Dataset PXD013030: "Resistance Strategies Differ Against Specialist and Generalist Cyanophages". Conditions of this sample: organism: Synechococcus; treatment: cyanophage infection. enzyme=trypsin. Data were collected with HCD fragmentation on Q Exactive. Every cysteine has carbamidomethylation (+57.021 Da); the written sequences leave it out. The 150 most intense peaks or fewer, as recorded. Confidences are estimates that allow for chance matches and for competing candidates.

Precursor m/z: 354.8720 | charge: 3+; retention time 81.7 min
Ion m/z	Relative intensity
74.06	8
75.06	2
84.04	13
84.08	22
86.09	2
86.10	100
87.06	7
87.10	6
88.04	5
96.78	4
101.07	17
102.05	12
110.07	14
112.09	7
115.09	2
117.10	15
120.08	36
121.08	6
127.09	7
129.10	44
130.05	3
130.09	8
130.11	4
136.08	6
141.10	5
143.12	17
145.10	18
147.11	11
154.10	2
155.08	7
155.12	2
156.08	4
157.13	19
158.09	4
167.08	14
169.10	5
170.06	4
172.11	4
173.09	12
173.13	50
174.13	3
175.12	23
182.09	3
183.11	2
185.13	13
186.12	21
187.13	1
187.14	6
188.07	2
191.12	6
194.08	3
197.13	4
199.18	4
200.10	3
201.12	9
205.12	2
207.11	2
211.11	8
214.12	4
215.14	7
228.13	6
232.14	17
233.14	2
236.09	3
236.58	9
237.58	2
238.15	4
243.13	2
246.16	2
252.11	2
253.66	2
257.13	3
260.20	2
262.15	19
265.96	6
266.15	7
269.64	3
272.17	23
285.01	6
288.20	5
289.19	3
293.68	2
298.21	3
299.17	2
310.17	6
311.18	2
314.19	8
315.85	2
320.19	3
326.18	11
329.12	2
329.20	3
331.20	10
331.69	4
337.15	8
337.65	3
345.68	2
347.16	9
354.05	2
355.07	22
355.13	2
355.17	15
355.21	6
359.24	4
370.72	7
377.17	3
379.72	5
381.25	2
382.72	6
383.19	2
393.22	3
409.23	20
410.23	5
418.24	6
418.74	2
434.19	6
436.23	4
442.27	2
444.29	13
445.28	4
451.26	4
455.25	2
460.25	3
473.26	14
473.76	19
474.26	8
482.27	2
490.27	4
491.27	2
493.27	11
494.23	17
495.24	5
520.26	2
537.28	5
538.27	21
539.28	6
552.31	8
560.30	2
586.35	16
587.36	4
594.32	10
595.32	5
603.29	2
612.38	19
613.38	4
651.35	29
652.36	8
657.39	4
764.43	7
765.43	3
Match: VQALLEHPR 0.99
PTMs: none
Theoretical neutral mass: 1061.5982 Da
Intensity explained: 34%
Measured neutral mass: 1061.594 Da
Residues whose order the peaks leave open: none
Assigned peaks: 84.04 immonium E-H2O; 86.10 immonium L/I; 87.10 immonium L/I isotope; 101.07 immonium Q; 102.05 immonium E; 110.07 immonium H; 112.09 immonium R-NH3; 158.09 y1-NH3; 175.12 y1; 205.12 y3(2+); 211.11 b2-NH3; 228.13 b2; 269.64 y4(2+); 272.17 y2; 298.21 internal-ALL; 299.17 b3; 326.18 y5(2+); 382.72 y6(2+); 409.23 y3; 410.23 y3 isotope; 418.24 y7(2+); 418.74 y7(2+) isotope; 473.26 y8-H2O(2+); 473.76 y8-NH3(2+); 474.26 y8-NH3(2+) isotope; 482.27 y8(2+); 493.27 internal-LLEH; 520.26 y4-H2O; 538.27 y4; 539.28 y4 isotope; 651.35 y5; 652.36 y5 isotope; 764.43 y6; 765.43 y6 isotope